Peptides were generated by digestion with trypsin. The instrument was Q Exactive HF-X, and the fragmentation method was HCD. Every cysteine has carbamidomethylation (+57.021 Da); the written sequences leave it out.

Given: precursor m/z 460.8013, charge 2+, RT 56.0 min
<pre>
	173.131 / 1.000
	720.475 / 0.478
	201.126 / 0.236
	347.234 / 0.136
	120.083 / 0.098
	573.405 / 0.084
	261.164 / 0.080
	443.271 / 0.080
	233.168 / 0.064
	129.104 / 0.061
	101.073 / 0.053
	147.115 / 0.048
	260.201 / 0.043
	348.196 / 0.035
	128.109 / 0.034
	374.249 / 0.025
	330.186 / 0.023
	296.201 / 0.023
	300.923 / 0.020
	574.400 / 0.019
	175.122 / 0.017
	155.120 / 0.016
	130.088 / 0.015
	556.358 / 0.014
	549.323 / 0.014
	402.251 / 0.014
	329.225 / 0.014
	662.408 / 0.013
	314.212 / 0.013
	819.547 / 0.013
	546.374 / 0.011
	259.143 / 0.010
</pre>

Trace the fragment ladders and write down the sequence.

For the precursor at m/z 460.8013 in charge state 2+, the neutral mass is 919.588 Da.

y ions, from the C-terminus, starting at water plus a proton (19.018):
y1 147.115: +128.097 = K
y2 260.201: +113.086 = L/I
y3 347.234: +87.033 = S
y5 573.405: +226.171 = maybe L/I + L/I
y6 720.475: +147.070 = F
y7 819.547: +99.072 = V
Remainder from the last y ion to MH+: 101.05 = T

Start at 1.007 (a proton) and follow the b series from the N-terminus:
b2 201.126: +200.119 = a gap that fits L/I + S, or T + V (order open)
b3 348.196: +147.070 = F

Partial sequence: TVF<226.171>SLK. Each L may be isoleucine.

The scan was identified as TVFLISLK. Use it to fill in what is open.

226.171: LI, 226.168 by calculation
Total: 919.574 Da calculated, 919.588 Da from the precursor.

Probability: 0.99
Labelled peaks:
mz,ion
147.12,y1
260.20,y2
347.23,y3
573.41,y5
720.48,y6
819.55,y7
201.13,b2
348.20,b3
129.10,y1-H2O
130.09,y1-NH3
329.23,y3-H2O
330.19,b3-H2O
443.27,b4-H2O
556.36,b5-H2O
173.13,a2
233.17,internal-FL-CO
261.16,internal-FL
296.20,internal-LIS-H2O
314.21,internal-LIS
374.25,internal-FLI
120.08,immonium F